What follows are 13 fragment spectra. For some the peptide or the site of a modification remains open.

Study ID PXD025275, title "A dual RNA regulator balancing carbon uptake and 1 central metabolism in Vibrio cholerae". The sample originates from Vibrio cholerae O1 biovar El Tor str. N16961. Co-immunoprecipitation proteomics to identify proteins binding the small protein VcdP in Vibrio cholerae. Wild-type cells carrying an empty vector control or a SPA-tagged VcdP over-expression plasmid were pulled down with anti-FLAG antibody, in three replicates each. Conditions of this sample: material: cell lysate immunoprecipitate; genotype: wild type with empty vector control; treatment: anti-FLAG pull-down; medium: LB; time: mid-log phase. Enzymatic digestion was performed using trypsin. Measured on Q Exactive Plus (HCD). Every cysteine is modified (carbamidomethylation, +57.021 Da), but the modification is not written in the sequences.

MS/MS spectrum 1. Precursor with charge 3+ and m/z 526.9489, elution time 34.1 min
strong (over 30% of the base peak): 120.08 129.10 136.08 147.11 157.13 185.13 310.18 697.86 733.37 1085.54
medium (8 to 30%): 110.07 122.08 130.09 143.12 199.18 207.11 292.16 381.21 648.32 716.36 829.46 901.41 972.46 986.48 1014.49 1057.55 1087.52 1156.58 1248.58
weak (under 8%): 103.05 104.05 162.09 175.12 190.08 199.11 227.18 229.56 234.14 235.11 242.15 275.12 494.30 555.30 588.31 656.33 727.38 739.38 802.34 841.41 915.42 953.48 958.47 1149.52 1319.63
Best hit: IAVADRVDNMLAYK
ID confidence: medium, 70%
Could also be: LAVADRVDNMLAYK - very low, 30%
The I/L forms fit the peaks equally well.
Assigned peaks (best match):
y1+	147.11
y2+	310.18
y3+	381.21
y4+	494.30
y6+	739.38
y8+	953.48
y9++	555.30
y11++	648.32
y12++	697.86
y13++	733.37
b2+	185.13
b10+	1085.54
y1-H2O+	129.10
y1-NH3+	130.09
y2-H2O+	292.16
a2+	157.13
a10+	1057.55
internal AY-CO	207.11
internal AY	235.11
internal AVA	242.15
immonium M	104.05
immonium Y	136.08

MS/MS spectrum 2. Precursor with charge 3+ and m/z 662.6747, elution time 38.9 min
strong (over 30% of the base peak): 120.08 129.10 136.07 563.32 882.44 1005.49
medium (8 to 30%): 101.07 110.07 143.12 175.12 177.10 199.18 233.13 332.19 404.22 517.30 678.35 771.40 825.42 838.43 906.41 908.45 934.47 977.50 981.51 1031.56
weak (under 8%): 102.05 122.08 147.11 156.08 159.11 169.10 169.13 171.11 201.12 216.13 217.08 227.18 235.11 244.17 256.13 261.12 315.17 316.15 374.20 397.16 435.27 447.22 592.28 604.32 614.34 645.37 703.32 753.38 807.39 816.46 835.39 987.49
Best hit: VATDRIDYAVGFDQFIR
ID confidence: high, 99%
Assigned peaks:
y1+	175.12
y3+	435.27
y4+	563.32
y5+	678.35
y6+	825.42
y7+	882.44
y8+	981.51
y15++	908.45
b2+	171.11
b7+	771.40
b9+	1005.49
b7-H2O+	753.38
b9-H2O+	987.49
a2+	143.12
a3+	244.17
a9+	977.50
internal TD	217.08
internal YA	235.11
immonium Q	101.07
immonium F	120.08
immonium Y	136.07

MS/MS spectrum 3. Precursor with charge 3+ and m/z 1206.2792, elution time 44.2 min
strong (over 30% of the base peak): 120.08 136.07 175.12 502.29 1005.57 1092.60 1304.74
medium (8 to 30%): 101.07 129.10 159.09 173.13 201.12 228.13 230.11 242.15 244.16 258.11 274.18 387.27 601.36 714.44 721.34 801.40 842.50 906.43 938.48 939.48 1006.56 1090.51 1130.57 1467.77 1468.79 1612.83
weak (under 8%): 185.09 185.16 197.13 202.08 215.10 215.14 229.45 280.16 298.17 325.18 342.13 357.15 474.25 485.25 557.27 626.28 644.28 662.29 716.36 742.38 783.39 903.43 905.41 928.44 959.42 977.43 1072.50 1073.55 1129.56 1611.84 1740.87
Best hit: WTSMGVDSLLTGTITQNAEGSYVISYQLVDIVR
ID confidence: fairly high, 90%
Assigned peaks:
y1+	175.12
y2+	274.18
y3+	387.27
y4+	502.29
y5+	601.36
y6+	714.44
y7+	842.50
y8+	1005.57
y9+	1092.60
y11+	1304.74
y14+	1611.84
b6+	662.29
b9+	977.43
b10+	1090.51
y30-H2O++	1612.83
b3-H2O+	357.15
b6-H2O+	644.28
b9-H2O+	959.42
b10-H2O+	1072.50
internal SL-CO	173.13
internal LT-H2O	197.13
internal SL	201.12
internal VD	215.10
internal LT	215.14
internal TQ	230.11
internal QL	242.15
internal AEG	258.11
immonium Q	101.07
immonium Y	136.07
immonium W	159.09

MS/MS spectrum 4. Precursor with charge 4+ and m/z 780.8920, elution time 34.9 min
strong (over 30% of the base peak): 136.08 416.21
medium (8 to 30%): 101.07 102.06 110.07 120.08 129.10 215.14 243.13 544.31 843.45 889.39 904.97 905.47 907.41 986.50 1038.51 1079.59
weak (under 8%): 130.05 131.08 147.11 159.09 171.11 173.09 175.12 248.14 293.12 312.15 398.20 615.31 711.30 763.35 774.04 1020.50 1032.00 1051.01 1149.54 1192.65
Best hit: QTVAQSYELEYGTDTLEIHVDAIKPGDK
ID confidence: fairly high, 90%
Assigned peaks:
y1+	147.11
y4+	416.21
y5+	544.31
y8+	843.45
y10+	1079.59
y11+	1192.65
y17++	904.97
y18++	986.50
y19++	1051.01
b6+	615.31
b8+	907.41
b9+	1020.50
b10+	1149.54
y1-H2O+	129.10
y4-H2O+	398.20
b3-NH3+	312.15
b8-H2O+	889.39
a1+	101.07
internal VA	171.11
internal TL	215.14
internal EL	243.13
immonium E	102.06
immonium H	110.07
immonium Y	136.08

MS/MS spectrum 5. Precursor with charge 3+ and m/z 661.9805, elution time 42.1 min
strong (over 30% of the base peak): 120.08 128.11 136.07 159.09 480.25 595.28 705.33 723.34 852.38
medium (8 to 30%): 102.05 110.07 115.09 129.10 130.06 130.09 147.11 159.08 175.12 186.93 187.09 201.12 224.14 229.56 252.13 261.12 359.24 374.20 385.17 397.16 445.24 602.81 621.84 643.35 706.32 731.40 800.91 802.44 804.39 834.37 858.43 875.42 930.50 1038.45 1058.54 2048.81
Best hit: AAPYIAMEVWEQDSFAR
ID confidence: fairly high, 90%
Assigned peaks:
y1+	175.12
y4+	480.25
y5+	595.28
y6+	723.34
y7+	852.38
y8+	1038.45
y6-H2O+	705.33
y6-NH3+	706.32
y7-H2O+	834.37
a2+	115.09
internal PY	261.12
internal PYI	374.20
internal APYI	445.24
immonium E	102.05
immonium F	120.08
immonium Y	136.07
immonium W	159.09

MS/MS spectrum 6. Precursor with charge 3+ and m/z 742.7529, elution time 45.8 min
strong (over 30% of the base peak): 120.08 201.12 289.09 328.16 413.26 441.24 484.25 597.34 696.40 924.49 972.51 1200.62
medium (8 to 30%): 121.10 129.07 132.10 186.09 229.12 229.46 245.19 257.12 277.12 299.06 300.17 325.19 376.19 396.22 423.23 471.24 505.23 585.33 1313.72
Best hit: GAGAAIPPFAALVFEVELLDIL
ID confidence: fairly high, 90%
Assigned peaks:
y1+	132.10
y2+	245.19
b2+	129.07
b3+	186.09
b4+	257.12
b5+	328.16
b6+	441.24
b11+	924.49
b6-H2O+	423.23
a5+	300.17
internal VFE	376.19
internal EVEL	471.24
internal PPFAA	484.25
internal FEVE	505.23
internal PPFAAL	597.34
immonium F	120.08

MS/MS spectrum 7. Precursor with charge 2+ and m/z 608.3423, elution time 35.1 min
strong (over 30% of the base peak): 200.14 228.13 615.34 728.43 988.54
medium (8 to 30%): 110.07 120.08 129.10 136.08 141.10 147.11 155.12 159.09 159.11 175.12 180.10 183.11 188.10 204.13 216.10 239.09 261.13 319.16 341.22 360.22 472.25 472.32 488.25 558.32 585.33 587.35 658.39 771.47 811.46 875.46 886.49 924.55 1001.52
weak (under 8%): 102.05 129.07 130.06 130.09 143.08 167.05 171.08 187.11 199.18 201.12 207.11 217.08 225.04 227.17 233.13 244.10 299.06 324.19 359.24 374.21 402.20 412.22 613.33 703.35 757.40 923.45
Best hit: NILM(ox)IGPTGVGK
ID confidence: high, 99%
Assigned peaks:
y1+	147.11
y2+	204.13
y4+	360.22
y6+	558.32
y7+	615.34
y8+	728.43
y9+	875.46
y10+	988.54
b2+	228.13
b3+	341.22
b4+	488.25
y1-H2O+	129.10
y1-NH3+	130.09
y2-NH3+	187.11
y9-CH4SO+	811.46
y10-CH4SO+	924.55
b3-NH3+	324.19
a2+	200.14
internal IL-CO	199.18
internal IL	227.17
internal LM(ox)-CO	233.13
internal LM(ox)	261.13
internal ILM(ox)	374.21
internal PTGVG	412.22

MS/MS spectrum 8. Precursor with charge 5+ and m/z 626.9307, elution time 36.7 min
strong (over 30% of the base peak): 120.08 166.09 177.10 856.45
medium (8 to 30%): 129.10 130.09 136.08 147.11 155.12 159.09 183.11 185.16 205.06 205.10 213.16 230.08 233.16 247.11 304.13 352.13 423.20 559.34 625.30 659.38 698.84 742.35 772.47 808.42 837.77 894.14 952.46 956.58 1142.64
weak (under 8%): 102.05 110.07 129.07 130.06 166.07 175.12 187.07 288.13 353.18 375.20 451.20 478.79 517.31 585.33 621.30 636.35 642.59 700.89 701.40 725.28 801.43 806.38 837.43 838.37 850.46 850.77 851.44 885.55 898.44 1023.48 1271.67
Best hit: VM(ox)GFIGGTSDRPAPITDKEADAILNRLEK
ID confidence: fairly high, 90%
Assigned peaks:
y1+	147.11
y5+	659.38
y6+	772.47
y7+	885.55
y8+	956.58
y8++	478.79
y10+	1142.64
y11++	636.35
y14++	808.42
y23+++	837.43
y24+++	856.45
y25+++	894.14
b2+	247.11
b3+	304.13
b4+	451.20
b6+	621.30
y1-H2O+	129.10
y1-NH3+	130.09
b2-CH4SO+	183.11
a4+	423.20
internal M(ox)GF	352.13
internal GFIG	375.20
immonium E	102.05
immonium F	120.08

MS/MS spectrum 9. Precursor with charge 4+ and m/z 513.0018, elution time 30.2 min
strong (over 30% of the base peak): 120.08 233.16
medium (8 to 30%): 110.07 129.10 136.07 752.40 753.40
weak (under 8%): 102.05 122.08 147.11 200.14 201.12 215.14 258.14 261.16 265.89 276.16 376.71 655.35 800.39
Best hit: FLEDIEHHFEPGGKHEK
ID confidence: fairly high, 90%
Assigned peaks:
y1+	147.11
y2+	276.16
y6+	655.35
y7+	752.40
y7++	376.71
b2+	261.16
y1-H2O+	129.10
y2-H2O+	258.14
a2+	233.16
immonium E	102.05
immonium H	110.07
immonium F	120.08

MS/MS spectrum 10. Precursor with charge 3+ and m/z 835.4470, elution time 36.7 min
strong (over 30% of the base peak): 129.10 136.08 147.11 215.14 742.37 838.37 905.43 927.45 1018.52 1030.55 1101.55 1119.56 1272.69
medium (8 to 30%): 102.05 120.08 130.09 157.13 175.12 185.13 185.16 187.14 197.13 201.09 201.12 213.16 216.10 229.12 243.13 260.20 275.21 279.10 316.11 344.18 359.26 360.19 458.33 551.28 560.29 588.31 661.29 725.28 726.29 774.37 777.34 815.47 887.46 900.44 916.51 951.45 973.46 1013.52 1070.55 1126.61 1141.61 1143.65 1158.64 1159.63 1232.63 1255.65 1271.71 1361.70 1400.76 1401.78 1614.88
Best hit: IAEDNAYITIELNTNNEVVIKK
ID confidence: fairly high, 90%
Assigned peaks:
y1+	147.11
y2+	275.21
y10+	1158.64
y11+	1271.71
y12+	1400.76
y14+	1614.88
b2+	185.13
b7+	777.34
y1-H2O+	129.10
y1-NH3+	130.09
y10-NH3+	1141.61
b9-H2O+	973.46
a2+	157.13
internal AED	316.11
internal TIE	344.18
immonium E	102.05
immonium Y	136.08

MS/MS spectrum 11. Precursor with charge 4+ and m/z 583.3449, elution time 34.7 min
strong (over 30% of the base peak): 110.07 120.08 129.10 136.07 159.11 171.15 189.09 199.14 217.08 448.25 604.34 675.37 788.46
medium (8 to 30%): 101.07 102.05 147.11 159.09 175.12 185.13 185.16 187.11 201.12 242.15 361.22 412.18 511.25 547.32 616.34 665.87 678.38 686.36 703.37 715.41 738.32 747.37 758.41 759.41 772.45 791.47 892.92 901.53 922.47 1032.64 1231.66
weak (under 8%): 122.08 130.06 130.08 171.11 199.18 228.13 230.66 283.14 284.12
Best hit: VVITQHLKPGEQVIIAGVSSVR
ID confidence: high, 99%
Assigned peaks:
y1+	175.12
y3+	361.22
y4+	448.25
y5+	547.32
y6+	604.34
y7+	675.37
y8+	788.46
y9+	901.53
b2+	199.14
b6+	678.38
b7+	791.47
b12++	665.87
b13++	715.41
a2+	171.15
internal VS-CO	159.11
internal IA	185.13
internal VS	187.11
internal QV	228.13
internal IAG	242.15
internal PGE	284.12
internal PGEQ	412.18
internal PGEQV	511.25
immonium Q	101.07
immonium E	102.05
immonium H	110.07

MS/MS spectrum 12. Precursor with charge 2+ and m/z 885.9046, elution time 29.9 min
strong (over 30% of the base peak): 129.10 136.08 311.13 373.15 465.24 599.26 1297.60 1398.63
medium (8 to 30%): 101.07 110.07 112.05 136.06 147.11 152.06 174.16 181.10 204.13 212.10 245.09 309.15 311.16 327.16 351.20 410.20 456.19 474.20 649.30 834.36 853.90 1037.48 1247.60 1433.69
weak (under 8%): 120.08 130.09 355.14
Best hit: M(ox)PQTPYSEEQVNFGK
ID confidence: high, 99%
Assigned peaks:
y1+	147.11
y2+	204.13
y3+	351.20
y4+	465.24
y9+	1037.48
y11+	1297.60
y11++	649.30
y12+	1398.63
b2+	245.09
b3+	373.15
b4+	474.20
y1-H2O+	129.10
y1-NH3+	130.09
b2-CH4SO+	181.10
b3-CH4SO+	309.15
b3-H2O+	355.14
b4-CH4SO+	410.20
b4-H2O+	456.19
parent-CH4SO++	853.90
internal PQT	327.16
immonium Q	101.07
immonium F	120.08
immonium Y	136.08

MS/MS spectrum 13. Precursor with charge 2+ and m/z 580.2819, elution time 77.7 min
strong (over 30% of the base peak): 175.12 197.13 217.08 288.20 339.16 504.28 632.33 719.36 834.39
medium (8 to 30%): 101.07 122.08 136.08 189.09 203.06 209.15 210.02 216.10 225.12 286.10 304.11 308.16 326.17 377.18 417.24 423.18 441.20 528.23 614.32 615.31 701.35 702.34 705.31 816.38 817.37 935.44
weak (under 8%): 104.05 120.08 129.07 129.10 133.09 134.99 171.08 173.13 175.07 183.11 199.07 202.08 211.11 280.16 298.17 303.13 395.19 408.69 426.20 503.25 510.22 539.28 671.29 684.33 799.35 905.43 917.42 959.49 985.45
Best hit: (pyro)-QLTDSQSEIR
ID confidence: high, 99%
Assigned peaks:
y1+	175.12
y2+	288.20
y3+	417.24
y4+	504.28
y5+	632.33
y6+	719.36
y7+	834.39
y8+	935.44
b2+	225.12
b3+	326.17
b4+	441.20
b5+	528.23
b9+	985.45
y5-H2O+	614.32
y5-NH3+	615.31
y6-H2O+	701.35
y6-NH3+	702.34
y7-H2O+	816.38
y7-NH3+	817.37
y7-H2O++	408.69
y8-H2O+	917.42
b3-H2O+	308.16
b4-H2O+	423.18
b5-H2O+	510.22
a2+	197.13
a3+	298.17
internal DS-CO	175.07
internal TD-CO	189.09
internal TD-H2O	199.07
internal DS	203.06
internal SQ	216.10
internal TD	217.08
internal SQS	303.13
immonium Q	101.07